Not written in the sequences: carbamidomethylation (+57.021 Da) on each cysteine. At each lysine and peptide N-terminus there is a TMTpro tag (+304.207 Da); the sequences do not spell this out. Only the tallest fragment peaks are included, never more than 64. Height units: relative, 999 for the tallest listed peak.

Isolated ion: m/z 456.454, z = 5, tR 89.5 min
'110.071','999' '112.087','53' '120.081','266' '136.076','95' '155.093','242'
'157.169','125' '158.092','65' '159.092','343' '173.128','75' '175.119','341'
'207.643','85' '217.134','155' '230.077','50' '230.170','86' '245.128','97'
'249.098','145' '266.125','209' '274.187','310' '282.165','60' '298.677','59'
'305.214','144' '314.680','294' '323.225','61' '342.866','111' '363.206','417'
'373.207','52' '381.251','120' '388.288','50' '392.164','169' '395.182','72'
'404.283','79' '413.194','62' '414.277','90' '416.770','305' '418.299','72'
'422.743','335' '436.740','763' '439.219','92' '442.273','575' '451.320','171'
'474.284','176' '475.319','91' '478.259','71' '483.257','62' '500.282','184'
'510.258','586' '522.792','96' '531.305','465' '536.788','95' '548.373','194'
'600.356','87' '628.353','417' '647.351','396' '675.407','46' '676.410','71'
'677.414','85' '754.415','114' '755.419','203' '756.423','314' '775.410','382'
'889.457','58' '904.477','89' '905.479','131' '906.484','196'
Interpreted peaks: H immonium 110.071, R-NH3 immonium 112.087, F immonium 120.081, W immonium 159.092, internal PF-CO 217.134, internal ND 230.077, internal PF 245.128, intact tag 305.214, b2++ 314.680, b3++ 363.206, y4++ 381.251, internal PFM[+15.9949] 392.164, a1 414.277, y5++ 416.770, b4++ 436.740, b1 442.273, y1 451.320, y6++ 474.284, b5++ 510.258, y7-NH3++ 522.792, y7++ 531.305, y2 548.373, a2 600.356, b2 628.353
Top hit: HWPFM[+15.9949]VVNDAGRPK 0.99
Modifications: oxidation on M5; Monoisotopic mass: 2277.2338 Da; Explained intensity: 56%; Protein: Heat shock cognate 71 kDa protein (HSPA8, P11142); Residues: 89-102; Taxon: Homo sapiens; Observed mass: 2277.234 Da

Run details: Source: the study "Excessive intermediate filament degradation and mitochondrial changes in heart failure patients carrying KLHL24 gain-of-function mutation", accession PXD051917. Organism of origin: Homo sapiens. Digestion: trypsin. The fragmentation method was HCD, and the measurements were made on Orbitrap Exploris 480.